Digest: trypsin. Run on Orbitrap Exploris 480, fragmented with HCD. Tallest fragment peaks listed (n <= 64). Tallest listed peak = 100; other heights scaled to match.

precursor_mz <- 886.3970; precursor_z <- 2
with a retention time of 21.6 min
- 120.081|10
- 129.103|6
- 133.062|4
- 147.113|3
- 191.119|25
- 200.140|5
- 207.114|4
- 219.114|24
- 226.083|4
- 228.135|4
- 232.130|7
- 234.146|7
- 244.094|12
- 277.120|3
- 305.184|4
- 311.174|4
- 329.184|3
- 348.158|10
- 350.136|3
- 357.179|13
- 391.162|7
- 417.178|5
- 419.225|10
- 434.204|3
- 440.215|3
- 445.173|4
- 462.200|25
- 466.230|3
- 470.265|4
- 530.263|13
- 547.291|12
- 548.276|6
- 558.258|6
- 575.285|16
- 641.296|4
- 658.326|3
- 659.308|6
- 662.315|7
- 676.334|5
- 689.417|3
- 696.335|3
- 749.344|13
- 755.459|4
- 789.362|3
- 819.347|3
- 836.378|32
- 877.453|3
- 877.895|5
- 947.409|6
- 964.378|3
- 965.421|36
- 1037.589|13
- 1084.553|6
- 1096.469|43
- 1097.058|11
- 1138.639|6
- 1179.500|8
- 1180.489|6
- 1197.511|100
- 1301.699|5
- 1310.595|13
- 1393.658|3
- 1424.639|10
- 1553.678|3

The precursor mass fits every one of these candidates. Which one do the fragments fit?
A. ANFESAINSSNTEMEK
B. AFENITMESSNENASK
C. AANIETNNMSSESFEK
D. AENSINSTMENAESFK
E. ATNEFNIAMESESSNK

B fits best. Matching b and y ions: 3 for A, 18 for B, 1 for C, 1 for D and 1 for E.

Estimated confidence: very high
Marked peaks: 120.081 = F immonium | 129.103 = y1-H2O | 147.113 = y1 | 191.119 = a2 | 200.140 = int(NI-CO) | 219.114 = b2 | 226.083 = int(EN-H2O) | 228.135 = int(NI) | 234.146 = y2 | 244.094 = int(EN) | 277.120 = int(FE) | 305.184 = y3 | 311.174 = int(NIT-H2O) | 329.184 = int(NIT) | 348.158 = b3 | 357.179 = int(ENI) | 391.162 = int(FEN) | 419.225 = y4 | 434.204 = a4 | 445.173 = b4-NH3 | 462.200 = b4 | 530.263 = y5-H2O | 547.291 = a5 | 558.258 = b5-NH3 | 575.285 = b5 | 658.326 = b6-H2O | 659.308 = b6-NH3 | 662.315 = y6 | 676.334 = b6 | 749.344 = y7 | 789.362 = b7-H2O | 819.347 = y8-NH3 | 836.378 = y8 | 947.409 = y9-H2O | 965.421 = y9 | 1096.469 = y10 | 1179.500 = y11-H2O | 1180.489 = y11-NH3 | 1197.511 = y11 | 1310.595 = y12 | 1424.639 = y13 | 1553.678 = y14